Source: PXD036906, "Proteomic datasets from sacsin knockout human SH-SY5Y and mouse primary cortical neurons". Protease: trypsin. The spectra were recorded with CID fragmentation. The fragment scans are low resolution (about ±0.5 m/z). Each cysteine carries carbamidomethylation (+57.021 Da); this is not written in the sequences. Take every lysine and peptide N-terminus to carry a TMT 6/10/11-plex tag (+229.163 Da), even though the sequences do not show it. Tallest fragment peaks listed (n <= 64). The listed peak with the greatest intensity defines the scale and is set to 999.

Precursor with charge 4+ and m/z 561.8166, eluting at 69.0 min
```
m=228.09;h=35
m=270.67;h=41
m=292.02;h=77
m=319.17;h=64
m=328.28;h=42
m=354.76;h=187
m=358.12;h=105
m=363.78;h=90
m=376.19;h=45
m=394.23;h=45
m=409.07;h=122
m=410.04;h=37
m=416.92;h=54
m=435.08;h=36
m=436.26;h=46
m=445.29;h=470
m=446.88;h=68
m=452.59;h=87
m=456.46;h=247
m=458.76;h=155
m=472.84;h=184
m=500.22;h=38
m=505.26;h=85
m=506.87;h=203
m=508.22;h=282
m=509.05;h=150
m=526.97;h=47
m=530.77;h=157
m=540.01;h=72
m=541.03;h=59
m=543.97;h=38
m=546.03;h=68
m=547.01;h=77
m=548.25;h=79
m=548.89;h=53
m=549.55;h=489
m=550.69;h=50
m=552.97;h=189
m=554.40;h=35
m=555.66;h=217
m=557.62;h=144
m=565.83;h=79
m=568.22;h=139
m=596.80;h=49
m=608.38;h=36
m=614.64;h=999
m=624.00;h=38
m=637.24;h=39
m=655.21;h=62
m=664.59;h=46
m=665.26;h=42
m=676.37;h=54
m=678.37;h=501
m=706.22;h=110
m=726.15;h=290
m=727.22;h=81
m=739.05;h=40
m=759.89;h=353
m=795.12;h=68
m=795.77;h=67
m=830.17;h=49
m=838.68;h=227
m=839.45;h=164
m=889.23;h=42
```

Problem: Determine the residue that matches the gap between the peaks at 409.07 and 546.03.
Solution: gap=136.96; residue=histidine (H); residue mass=137.06

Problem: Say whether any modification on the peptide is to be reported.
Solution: No.

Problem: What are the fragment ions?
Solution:
mz,ion
409.07,y3 +PHR
546.03,y4 +H
458.76,y7^2 +EQL
508.22,y8^2 +V
614.64,y10^2 +IV
678.37,y11^2 +Q
452.59,y11^3
759.89,y12^2 +Y
506.87,y12^3
530.77,y13^3 +A
838.68,y14^2 +S
358.12,b2 +GA
568.22,b4 +PI
655.21,b5 +S
726.15,b6 +A
363.78,b6^2
889.23,b7 +Y
445.29,b7^2
637.24,b5-H2O
410.04,y3+i
727.22,b6+i

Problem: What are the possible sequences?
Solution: GAPISAYQIVVEQLHPHR
Confidence in the match: 0.99